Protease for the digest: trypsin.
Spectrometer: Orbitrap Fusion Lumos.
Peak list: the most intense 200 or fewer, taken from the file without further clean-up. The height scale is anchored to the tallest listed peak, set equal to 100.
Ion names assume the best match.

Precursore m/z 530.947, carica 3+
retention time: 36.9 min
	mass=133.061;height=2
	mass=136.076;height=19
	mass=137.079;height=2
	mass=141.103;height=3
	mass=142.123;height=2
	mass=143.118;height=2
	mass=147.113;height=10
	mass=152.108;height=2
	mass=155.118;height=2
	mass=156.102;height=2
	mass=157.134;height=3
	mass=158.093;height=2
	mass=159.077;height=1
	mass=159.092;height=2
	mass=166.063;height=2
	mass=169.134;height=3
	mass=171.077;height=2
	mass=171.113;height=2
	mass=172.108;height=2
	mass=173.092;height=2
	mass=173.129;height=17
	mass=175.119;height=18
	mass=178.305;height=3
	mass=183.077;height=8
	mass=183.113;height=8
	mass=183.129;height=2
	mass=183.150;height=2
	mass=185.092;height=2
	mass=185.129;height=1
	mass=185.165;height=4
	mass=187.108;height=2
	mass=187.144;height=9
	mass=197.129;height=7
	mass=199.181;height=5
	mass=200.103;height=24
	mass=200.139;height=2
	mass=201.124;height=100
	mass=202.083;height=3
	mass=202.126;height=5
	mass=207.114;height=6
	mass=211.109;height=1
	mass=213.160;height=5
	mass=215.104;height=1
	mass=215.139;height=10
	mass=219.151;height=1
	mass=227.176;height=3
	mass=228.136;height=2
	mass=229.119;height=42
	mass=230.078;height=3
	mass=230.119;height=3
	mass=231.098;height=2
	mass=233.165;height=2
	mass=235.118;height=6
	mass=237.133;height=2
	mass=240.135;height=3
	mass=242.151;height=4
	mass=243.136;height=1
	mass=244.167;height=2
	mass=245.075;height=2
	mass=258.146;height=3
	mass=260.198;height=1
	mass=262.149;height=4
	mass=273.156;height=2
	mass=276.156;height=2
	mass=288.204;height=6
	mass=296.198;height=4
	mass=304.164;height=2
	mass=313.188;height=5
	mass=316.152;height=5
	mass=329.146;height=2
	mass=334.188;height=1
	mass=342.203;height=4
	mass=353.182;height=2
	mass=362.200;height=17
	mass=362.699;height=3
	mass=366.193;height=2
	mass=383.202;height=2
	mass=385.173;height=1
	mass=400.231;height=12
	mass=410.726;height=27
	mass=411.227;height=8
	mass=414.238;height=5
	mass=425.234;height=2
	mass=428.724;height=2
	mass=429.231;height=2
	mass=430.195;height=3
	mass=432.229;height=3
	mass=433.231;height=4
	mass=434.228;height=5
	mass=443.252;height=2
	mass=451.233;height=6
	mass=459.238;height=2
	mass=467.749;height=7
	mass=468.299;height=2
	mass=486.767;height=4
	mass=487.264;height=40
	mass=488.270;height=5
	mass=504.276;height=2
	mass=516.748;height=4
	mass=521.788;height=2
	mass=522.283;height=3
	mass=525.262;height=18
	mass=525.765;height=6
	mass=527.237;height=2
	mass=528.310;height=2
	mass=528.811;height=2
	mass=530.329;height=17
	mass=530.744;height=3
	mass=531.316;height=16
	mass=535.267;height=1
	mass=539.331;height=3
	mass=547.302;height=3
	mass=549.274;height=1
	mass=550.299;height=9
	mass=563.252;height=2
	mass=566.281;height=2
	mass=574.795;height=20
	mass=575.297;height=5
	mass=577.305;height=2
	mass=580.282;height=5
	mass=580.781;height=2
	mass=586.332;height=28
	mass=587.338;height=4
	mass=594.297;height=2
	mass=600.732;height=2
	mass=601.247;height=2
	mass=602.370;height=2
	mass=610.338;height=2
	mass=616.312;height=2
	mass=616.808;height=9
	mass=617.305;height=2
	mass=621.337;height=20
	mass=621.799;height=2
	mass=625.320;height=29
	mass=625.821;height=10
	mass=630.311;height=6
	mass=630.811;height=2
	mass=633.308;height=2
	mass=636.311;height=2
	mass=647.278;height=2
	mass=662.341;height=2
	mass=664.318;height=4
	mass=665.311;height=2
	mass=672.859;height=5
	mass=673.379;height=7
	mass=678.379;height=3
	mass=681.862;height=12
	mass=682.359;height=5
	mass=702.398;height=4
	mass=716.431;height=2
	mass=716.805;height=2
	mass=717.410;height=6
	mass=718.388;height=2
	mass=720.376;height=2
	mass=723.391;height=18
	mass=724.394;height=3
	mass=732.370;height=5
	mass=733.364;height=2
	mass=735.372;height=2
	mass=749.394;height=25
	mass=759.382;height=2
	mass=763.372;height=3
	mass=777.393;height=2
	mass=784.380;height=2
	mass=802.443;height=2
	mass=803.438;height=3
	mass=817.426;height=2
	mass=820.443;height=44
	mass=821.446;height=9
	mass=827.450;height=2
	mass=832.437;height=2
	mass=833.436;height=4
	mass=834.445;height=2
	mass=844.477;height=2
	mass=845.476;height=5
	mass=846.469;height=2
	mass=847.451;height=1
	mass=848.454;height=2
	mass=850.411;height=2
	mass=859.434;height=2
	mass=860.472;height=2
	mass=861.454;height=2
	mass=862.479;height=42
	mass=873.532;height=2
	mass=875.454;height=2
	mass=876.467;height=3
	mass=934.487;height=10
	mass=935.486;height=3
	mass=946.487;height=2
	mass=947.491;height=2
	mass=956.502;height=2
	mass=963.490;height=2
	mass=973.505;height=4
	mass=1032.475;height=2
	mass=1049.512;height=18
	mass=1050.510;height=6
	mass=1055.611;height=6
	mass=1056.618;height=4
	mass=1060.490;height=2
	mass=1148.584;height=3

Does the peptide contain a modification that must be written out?
Yes. Modification list: deamidation on N6.

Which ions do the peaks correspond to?
mz,ion
175.119,y1
400.231,y3
487.264,y4
586.332,y5
723.391,y6
362.200,y6²⁺
820.443,y7
410.726,y7²⁺
934.487,y8
467.749,y8²⁺
1049.512,y9
525.262,y9²⁺
1148.584,y10
574.795,y10²⁺
625.320,y11²⁺
681.862,y12²⁺
229.119,b2
342.203,b3
443.252,b4
158.093,y1-NH3
383.202,y3-NH3
459.238,y8-NH3²⁺
516.748,y9-NH3²⁺
566.281,y10-NH3²⁺
616.312,y11-H2O²⁺
616.808,y11-NH3²⁺
672.859,y12-H2O²⁺
211.109,b2-H2O
201.124,a2
185.092,internal SP
187.108,internal VS
187.144,internal LT-CO
197.129,internal LT-H2O
199.181,internal LL-CO
202.083,internal N(+0.98)N-CO
215.104,internal VN(+0.98)
215.139,internal LT
227.176,internal LL
230.078,internal N(+0.98)N
235.118,internal PH
316.152,internal TVN(+0.98)
329.146,internal VN(+0.98)N
334.188,internal PHV
430.195,internal TVN(+0.98)N
202.126,a2+i
362.699,y6²⁺+i
411.227,y7²⁺+i
488.270,y4+i
525.765,y9²⁺+i
575.297,y10²⁺+i
587.338,y5+i
617.305,y11-NH3²⁺+i
625.821,y11²⁺+i
682.359,y12²⁺+i
724.394,y6+i
821.446,y7+i
935.486,y8+i
1050.510,y9+i

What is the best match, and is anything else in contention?
DLLTVN(+0.98)NPHVSPQR
Match confidence: near certain

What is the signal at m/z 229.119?
m/z: 229.119 | Ion: b2 | Description: the first 2 residues (DL), charge 1+

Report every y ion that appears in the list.
y1, y3, y4, y5, y6, y7, y8, y9, y10, y11 and y12.